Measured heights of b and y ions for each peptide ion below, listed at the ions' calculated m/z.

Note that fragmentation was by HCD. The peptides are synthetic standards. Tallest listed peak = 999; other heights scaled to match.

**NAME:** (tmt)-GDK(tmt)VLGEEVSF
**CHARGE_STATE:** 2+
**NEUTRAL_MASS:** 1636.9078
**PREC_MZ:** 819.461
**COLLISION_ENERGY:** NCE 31
#m/z	Relative	Annotation
166.086	20	y1
253.118	50	y2
402.219	90	b2
486.318	110	b5++
514.829	50	b6++
579.350	230	b7++
643.871	999	b8++
693.406	599	b9++
736.922	320	b10++
759.477	20	b3
858.545	40	b4
971.629	30	b5
1028.651	10	b6
1157.693	30	b7
1236.704	50	y9
1286.736	50	b8
1385.804	20	b9
$$$$

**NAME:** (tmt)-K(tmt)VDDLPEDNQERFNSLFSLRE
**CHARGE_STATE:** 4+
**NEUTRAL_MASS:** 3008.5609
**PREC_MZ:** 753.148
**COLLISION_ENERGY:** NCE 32
#m/z	Relative	Annotation
401.265	500	b3++
458.779	999	b4++
515.321	250	b5++
685.882	749	b8++
749.387	500	b15+++
820.413	500	y13++
$$$$

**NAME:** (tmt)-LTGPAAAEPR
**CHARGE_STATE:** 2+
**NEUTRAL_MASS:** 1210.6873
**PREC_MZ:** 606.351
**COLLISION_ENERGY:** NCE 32
#m/z	Relative	Annotation
175.119	90	y1
272.172	999	y2
343.254	200	b1
444.302	100	b2
472.251	10	y4
501.323	70	b3
543.289	10	y5
669.413	70	b5
711.378	50	y7
740.450	100	b6
768.400	100	y8
811.488	130	b7
869.448	210	y9
940.530	549	b8
1037.583	20	b9
$$$$

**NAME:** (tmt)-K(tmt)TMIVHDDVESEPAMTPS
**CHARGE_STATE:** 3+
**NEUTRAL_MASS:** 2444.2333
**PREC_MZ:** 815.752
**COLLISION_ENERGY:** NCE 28
#m/z	Relative	Annotation
203.103	999	y2
304.150	200	y3
642.381	100	b7++
699.894	200	b8++
749.429	200	b9++
813.950	500	b10++
857.466	200	b11++
921.987	999	b12++
970.514	100	b13++
1006.032	500	b14++
1071.552	200	b15++
1122.076	200	b16++
$$$$

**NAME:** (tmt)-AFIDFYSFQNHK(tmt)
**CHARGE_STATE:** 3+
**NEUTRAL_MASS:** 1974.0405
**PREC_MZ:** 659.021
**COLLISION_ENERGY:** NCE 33
#m/z	Relative	Annotation
257.171	330	y2++
301.207	130	b1
314.192	230	y3++
376.276	799	y1
378.222	100	y4++
448.276	160	b2
451.756	180	y5++
495.272	170	y6++
513.335	589	y2
561.360	150	b3
576.804	50	y7++
627.378	609	y3
650.338	130	y8++
676.387	999	b4
707.851	30	y9++
755.436	220	y4
764.393	20	y10++
800.393	30	b11++
823.455	719	b5
837.927	30	y11++
902.505	120	y5
986.518	240	b6
989.537	130	y6
1073.551	260	b7
1152.600	30	y7
1220.619	70	b8
1348.677	40	b9
1462.720	40	b10
$$$$

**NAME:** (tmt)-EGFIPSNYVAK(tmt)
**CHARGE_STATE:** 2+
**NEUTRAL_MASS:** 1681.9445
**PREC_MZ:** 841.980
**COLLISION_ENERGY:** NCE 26
#m/z	Relative	Annotation
359.213	130	b1
376.276	160	y1
416.234	40	b2
447.313	170	y2
504.290	20	y7++
546.381	70	y3
560.832	20	y8++
563.303	370	b3
676.387	859	b4
709.445	80	y4
773.440	20	b5
823.488	40	y5
860.472	20	b6
910.520	40	y6
974.514	60	b7
1007.572	999	y7
1120.656	110	y8
1137.578	50	b8
1236.646	70	b9
1267.725	30	y9
1307.683	70	b10
1324.746	120	y10
$$$$

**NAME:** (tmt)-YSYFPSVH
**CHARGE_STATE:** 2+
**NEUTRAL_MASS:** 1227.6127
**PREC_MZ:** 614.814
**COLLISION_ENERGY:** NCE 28
#m/z	Relative	Annotation
156.077	999	y1
255.145	100	y2
342.177	20	y3
393.234	40	b1
439.230	130	y4
480.266	40	b2
586.298	50	y5
643.329	220	b3
790.397	579	b4
887.450	40	b5
974.482	370	b6
1073.551	470	b7
$$$$

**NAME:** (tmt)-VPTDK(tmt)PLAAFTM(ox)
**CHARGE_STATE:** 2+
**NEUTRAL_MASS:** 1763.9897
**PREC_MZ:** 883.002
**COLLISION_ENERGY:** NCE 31
#m/z	Relative	Annotation
166.053	60	y1
267.101	130	y2
329.239	999	b1
414.169	40	y3
426.291	10	b2
485.206	10	y4
527.339	20	b3
548.842	20	b6++
556.244	10	y5
605.384	150	b7++
640.903	270	b8++
642.366	350	b4
676.421	420	b9++
718.886	60	y11++
749.955	390	b10++
766.380	30	y7
800.479	270	b11++
999.624	50	b5
1123.638	70	y8
1209.761	10	b7
1280.798	20	b8
1351.835	10	b9
1436.766	70	y11
$$$$

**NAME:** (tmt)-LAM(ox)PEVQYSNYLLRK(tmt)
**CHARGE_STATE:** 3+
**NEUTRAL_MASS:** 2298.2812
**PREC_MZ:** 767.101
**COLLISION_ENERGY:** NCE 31
#m/z	Relative	Annotation
343.254	579	b1
376.276	330	y1
379.776	40	y4++
414.291	450	b2
461.308	40	y5++
518.329	50	y6++
532.377	30	y2
561.327	390	b3
561.845	40	y7++
643.377	80	y8++
645.461	50	y3
707.406	120	y9++
756.940	260	y10++
787.422	140	b5
821.462	40	y11++
869.988	999	y12++
886.491	120	b6
921.608	30	y5
943.506	110	y13++
962.514	50	b14++
979.024	220	y14++
1014.549	110	b7
1122.683	110	y7
1285.747	120	y8
1413.805	70	y9
1512.874	30	y10
1738.969	60	y12
$$$$

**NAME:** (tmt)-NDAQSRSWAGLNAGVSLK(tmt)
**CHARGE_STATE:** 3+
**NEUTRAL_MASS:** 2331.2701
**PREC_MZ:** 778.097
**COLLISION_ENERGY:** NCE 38
#m/z	Relative	Annotation
344.213	200	b1
376.276	999	y1
451.238	100	b6++
459.240	599	b2
489.360	400	y2
576.392	799	y3
623.312	100	b9++
651.823	200	b10++
658.336	200	b4
675.460	100	y4
708.365	300	b11++
732.482	500	y5
765.387	500	b12++
800.905	300	b13++
803.519	200	y6
829.416	500	b14++
878.950	200	b15++
917.562	300	y7
922.466	300	b16++
937.526	500	y16++
988.501	100	b7
$$$$

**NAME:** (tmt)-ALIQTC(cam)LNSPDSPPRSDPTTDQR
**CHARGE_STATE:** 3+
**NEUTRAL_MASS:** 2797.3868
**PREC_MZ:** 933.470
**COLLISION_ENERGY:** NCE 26
#m/z	Relative	Annotation
175.119	50	y1
301.207	70	b1
303.178	999	y2
414.291	90	b2
527.375	100	b3
635.313	50	y11++
655.434	60	b4
678.829	759	y12++
717.353	689	y6
756.482	30	b5
784.869	20	y14++
828.385	20	y15++
885.406	10	y16++
916.512	30	b6
940.499	10	b15++
941.948	10	y17++
984.015	10	b16++
1021.963	20	y18++
1029.596	30	b7
1041.528	869	b17++
1072.487	30	y19++
1136.517	40	y20++
1140.578	10	b19++
1143.639	30	b8
1193.059	40	y21++
1230.671	40	b9
1248.615	599	b21++
1249.601	420	y22++
1312.645	30	b22++
1356.650	10	y12
1442.751	190	b11
1529.783	20	b12
$$$$

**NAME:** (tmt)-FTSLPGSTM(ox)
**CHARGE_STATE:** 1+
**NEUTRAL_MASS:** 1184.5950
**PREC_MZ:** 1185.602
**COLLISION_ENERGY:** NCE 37
#m/z	Relative	Annotation
166.053	30	y1
267.101	30	y2
377.239	230	b1
478.286	340	b2
508.207	110	y5
565.318	999	b3
678.402	400	b4
775.455	20	b5
832.477	70	b6
919.509	30	b7
$$$$

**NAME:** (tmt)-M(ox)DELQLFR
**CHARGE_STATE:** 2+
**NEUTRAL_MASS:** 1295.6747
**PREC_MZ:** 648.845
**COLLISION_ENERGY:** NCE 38
#m/z	Relative	Annotation
175.119	999	y1
322.187	154	y2
435.271	77	y3
563.330	77	y4
621.275	230	b3
676.414	307	y5
734.359	77	b4
805.457	538	y6
862.418	154	b5
920.484	307	y7
975.502	77	b6
$$$$

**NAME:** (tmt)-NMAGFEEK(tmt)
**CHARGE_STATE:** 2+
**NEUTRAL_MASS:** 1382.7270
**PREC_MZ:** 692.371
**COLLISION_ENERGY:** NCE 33
#m/z	Relative	Annotation
344.213	909	b1
376.276	999	y1
475.254	629	b2
505.318	490	y2
546.291	619	b3
603.312	230	b4
634.361	280	y3
750.381	270	b5
781.429	150	y4
838.451	689	y5
879.423	320	b6
909.488	529	y6
1008.466	270	b7
1040.528	310	y7
$$$$